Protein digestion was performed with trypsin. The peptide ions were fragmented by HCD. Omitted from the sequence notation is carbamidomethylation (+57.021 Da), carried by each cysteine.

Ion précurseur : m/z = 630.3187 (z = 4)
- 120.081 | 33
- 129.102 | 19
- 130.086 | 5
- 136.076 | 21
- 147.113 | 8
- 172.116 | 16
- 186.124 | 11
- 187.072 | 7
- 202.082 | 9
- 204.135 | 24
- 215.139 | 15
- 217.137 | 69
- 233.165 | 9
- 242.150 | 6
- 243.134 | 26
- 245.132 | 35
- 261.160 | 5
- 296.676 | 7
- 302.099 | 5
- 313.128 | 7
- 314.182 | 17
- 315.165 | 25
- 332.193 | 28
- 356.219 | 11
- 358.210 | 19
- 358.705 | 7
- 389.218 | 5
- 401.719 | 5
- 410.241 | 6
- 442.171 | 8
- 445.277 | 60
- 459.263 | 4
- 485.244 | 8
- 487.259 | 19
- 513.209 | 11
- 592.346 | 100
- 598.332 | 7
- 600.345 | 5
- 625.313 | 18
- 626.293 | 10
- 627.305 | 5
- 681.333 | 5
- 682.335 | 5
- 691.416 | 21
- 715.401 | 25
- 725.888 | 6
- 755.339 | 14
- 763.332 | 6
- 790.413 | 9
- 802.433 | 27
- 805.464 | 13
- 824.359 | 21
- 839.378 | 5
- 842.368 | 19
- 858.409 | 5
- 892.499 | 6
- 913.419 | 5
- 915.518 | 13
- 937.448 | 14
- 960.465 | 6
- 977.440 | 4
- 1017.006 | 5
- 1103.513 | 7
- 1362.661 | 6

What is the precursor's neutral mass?
Take the m/z, subtract 1.00728, multiply what remains by 4, and you get 2517.246 Da.

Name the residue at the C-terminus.
The residue is lysine (K).

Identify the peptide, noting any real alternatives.
1. MILELGEDGFKEYTSNVFLQGK - almost certain

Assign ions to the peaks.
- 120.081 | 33 F immonium
- 129.102 | 19 y1-H2O
- 130.086 | 5 y1-NH3
- 136.076 | 21 Y immonium
- 147.113 | 8 y1
- 172.116 | 16 ?
- 186.124 | 11 y2-H2O
- 187.072 | 7 GE internal
- 202.082 | 9 SN internal
- 204.135 | 24 y2
- 215.139 | 15 LE-CO internal
- 217.137 | 69 a2
- 233.165 | 9 FL-CO internal
- 242.150 | 6 LQ internal
- 243.134 | 26 LE internal
- 245.132 | 35 b2
- 261.160 | 5 FL internal
- 296.676 | 7 y5(2+)
- 302.099 | 5 GED internal
- 313.128 | 7 ?
- 314.182 | 17 y3-H2O
- 315.165 | 25 y3-NH3
- 332.193 | 28 y3
- 356.219 | 11 ILE internal
- 358.210 | 19 ?
- 358.705 | 7 ?
- 389.218 | 5 FLQ internal
- 401.719 | 5 ?
- 410.241 | 6 ?
- 442.171 | 8 ?
- 445.277 | 60 y4
- 459.263 | 4 a4
- 485.244 | 8 ?
- 487.259 | 19 b4
- 513.209 | 11 ?
- 592.346 | 100 y5
- 598.332 | 7 ?
- 600.345 | 5 b5
- 625.313 | 18 ?
- 626.293 | 10 ?
- 627.305 | 5 ?
- 681.333 | 5 ?
- 682.335 | 5 ?
- 691.416 | 21 y6
- 715.401 | 25 ?
- 725.888 | 6 ?
- 755.339 | 14 ?
- 763.332 | 6 ?
- 790.413 | 9 ?
- 802.433 | 27 ?
- 805.464 | 13 y7
- 824.359 | 21 ?
- 839.378 | 5 ?
- 842.368 | 19 ?
- 858.409 | 5 ?
- 892.499 | 6 ?
- 913.419 | 5 ?
- 915.518 | 13 ?
- 937.448 | 14 ?
- 960.465 | 6 ?
- 977.440 | 4 ?
- 1017.006 | 5 ?
- 1103.513 | 7 ?
- 1362.661 | 6 b12

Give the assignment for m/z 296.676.
The peak at m/z 296.676 is the ion y5(2+), which here means the last 5 residues (FLQGK), charge 2+.

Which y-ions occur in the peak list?
y1, y2, y3, y4, y5, y6 and y7.

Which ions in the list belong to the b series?
b2, b4, b5 and b12.